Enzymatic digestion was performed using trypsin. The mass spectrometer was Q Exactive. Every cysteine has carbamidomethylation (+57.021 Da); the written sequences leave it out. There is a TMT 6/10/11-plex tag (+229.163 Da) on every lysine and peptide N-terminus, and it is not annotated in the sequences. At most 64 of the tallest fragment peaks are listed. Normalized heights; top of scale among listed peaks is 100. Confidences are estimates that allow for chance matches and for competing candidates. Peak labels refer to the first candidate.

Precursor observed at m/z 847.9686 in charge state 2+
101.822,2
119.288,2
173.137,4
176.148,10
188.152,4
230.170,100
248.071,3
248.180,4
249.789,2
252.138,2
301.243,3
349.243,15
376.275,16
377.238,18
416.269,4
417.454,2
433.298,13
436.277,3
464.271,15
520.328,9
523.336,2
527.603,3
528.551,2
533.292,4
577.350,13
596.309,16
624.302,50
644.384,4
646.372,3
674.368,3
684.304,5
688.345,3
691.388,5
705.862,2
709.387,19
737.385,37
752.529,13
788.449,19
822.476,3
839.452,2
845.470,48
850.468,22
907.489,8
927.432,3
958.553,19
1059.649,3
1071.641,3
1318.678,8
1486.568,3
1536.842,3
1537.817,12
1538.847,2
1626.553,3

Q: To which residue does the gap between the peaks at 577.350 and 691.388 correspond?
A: The spacing of 114.038 matches asparagine (N), whose residue mass is 114.043.

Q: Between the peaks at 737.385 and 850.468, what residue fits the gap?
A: Subtraction gives 113.083, which matches the residue mass of leucine or isoleucine (L/I) (113.084).

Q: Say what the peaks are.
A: intact tag 230.170, internal SC 248.071, a1 349.243, y1 376.275, b1 377.238, y2-NH3 416.269, y2 433.298, a2 436.277, b2 464.271, y3 520.328, y4 577.350, a3 596.309, b3 624.302, y5-NH3 674.368, y5 691.388, a4 709.387, b4 737.385, y6 788.449, a5 822.476, precursor-NH3^2 839.452, y7 845.470, b5 850.468, b6 907.489, y8 958.553, y9 1071.641

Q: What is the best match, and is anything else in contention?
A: FSCIIGPNGSGK
Reliability: 99%